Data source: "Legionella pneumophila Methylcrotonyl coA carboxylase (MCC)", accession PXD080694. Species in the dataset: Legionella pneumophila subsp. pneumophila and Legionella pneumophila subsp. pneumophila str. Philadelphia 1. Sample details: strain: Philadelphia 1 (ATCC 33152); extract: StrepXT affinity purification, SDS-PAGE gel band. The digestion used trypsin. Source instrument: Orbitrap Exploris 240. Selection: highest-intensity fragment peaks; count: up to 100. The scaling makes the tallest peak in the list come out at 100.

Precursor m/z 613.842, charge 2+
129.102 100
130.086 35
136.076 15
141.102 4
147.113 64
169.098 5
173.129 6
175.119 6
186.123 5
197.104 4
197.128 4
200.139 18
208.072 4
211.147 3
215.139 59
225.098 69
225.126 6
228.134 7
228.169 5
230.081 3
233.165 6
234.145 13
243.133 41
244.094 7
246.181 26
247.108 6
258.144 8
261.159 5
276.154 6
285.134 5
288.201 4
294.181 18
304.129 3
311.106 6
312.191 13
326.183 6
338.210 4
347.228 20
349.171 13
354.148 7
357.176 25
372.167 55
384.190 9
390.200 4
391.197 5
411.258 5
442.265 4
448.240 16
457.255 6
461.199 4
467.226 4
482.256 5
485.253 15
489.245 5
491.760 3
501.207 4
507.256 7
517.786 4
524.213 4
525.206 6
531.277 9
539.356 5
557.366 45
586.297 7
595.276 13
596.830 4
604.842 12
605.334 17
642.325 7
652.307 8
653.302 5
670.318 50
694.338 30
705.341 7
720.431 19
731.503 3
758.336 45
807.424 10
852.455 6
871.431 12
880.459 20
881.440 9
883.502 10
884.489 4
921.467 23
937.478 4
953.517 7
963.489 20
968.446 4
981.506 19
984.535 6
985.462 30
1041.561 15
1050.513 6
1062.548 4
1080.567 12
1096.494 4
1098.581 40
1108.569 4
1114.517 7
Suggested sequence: KGGTYYPLTVK
Certainty: almost certain, 99%
Also possible: none found
Intensity explained: 47%; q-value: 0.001; Precursor neutral mass: 1225.669 Da
What each peak is: {"y1": 147.113, "y2": 246.181, "y3": 347.228, "y5": 557.366, "y6": 720.431, "y7": 883.502, "y8": 984.535, "y9": 1041.561, "y10": 1098.581, "b2": 186.123, "b5": 507.256, "b6": 670.318, "b7^2": 384.190, "b8": 880.459, "b9": 981.506, "b10": 1080.567, "y1-18": 129.102, "y1-17": 130.086, "y2-18": 228.169, "y5-18": 539.356, "b2-17": 169.098, "b4-18": 326.183, "b5-18": 489.245, "b6-18": 652.307, "b9-18": 963.489, "b9-18^2": 482.256, "a6": 642.325, "a8": 852.455, "parent-18^2": 604.842, "parent-17^2": 605.334, "internal-PLT-18": 294.181, "internal-PLT": 312.191, "internal-PLTV": 411.258, "imm(Y)": 136.076}